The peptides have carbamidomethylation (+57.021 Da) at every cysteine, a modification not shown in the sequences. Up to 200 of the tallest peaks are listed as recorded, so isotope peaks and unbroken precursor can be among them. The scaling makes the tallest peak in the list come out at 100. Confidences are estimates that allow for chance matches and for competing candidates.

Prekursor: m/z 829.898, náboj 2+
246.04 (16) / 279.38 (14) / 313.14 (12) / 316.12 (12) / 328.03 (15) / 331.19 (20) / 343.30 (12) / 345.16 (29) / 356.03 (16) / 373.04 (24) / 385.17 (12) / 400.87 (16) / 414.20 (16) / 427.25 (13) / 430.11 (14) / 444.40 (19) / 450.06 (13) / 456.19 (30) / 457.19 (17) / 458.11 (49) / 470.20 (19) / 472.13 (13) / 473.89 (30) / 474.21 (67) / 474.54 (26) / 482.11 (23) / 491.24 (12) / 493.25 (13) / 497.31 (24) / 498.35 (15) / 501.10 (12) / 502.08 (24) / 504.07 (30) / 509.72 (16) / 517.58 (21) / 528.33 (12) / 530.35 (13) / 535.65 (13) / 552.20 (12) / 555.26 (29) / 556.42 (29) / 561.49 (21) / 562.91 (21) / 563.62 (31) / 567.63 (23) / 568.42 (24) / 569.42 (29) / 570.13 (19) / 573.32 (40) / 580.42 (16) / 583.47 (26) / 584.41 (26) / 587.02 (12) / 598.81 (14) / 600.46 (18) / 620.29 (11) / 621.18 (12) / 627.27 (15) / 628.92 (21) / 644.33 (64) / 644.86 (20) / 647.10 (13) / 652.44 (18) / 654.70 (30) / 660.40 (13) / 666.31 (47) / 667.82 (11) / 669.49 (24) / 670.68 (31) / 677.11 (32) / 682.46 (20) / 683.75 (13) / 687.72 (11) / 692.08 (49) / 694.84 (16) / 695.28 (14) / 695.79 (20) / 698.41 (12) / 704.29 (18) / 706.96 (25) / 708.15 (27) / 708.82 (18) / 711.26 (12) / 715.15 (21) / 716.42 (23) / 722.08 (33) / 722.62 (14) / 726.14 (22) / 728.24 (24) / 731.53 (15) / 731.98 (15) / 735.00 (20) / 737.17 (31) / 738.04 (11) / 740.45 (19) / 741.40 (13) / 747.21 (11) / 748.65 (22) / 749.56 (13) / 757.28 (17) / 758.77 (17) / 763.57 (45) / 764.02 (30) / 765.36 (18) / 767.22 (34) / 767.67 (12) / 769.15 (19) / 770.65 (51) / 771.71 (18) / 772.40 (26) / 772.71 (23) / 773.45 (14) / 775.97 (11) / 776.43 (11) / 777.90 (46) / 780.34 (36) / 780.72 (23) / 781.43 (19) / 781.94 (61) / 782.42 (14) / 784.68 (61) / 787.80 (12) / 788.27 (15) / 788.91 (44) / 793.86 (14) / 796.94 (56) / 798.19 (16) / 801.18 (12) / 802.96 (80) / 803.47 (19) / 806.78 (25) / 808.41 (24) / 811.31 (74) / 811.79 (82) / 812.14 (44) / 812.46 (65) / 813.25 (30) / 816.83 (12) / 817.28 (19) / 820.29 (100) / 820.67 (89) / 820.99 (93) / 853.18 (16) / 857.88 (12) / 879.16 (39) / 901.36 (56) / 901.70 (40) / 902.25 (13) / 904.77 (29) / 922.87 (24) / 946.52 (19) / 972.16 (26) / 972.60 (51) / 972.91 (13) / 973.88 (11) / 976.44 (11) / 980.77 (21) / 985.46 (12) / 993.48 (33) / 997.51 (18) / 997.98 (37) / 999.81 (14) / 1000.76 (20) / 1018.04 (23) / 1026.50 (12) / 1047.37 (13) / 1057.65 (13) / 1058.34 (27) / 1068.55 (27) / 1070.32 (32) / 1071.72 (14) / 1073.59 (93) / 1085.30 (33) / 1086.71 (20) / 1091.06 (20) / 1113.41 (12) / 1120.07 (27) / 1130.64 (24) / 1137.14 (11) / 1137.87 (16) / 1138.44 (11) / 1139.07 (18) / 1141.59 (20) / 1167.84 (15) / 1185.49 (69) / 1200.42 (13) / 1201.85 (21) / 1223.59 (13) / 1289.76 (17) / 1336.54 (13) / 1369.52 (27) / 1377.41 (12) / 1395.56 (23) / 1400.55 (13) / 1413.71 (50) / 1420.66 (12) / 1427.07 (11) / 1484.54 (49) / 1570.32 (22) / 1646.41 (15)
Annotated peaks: y2 (246.04) | y3 (345.16) | a4 (430.11) | b4 (458.11) | y4 (474.21) | y5 (573.32) | y6 (644.33) | y7 (772.40) | precursor-H2O++ (820.99) | y8 (901.36) | y9 (972.60) | y10 (1073.59) | b11 (1185.49) | b13-H2O (1395.56) | y13 (1400.55) | b13 (1413.71) | b14 (1484.54)
Candidate: EEAQQTAEQAVEVAR (confident, 99%)
Formula: C67H111N21O28 | Calculated monoisotopic mass: 1657.7907 Da | Matched intensity: 16% | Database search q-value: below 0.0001 | Protein: Centrosomal protein of 162 kDa (AB1Y20_003629, A0AB34J870) | Organism: Prymnesium parvum | Order not shown by the fragments: A3-Q4

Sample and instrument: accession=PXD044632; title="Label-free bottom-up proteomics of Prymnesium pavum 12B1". The specimen is from Prymnesium parvum. Conditions of this sample: strain: 12B1; material: lyophilized cell pellet; extract: tryptic peptides (urea/SDS lysate). Proteins were digested with trypsin. Precursors were fragmented using CID; instrument: Orbitrap Fusion. Low-resolution MS/MS; allow 0.5 m/z on fragment masses.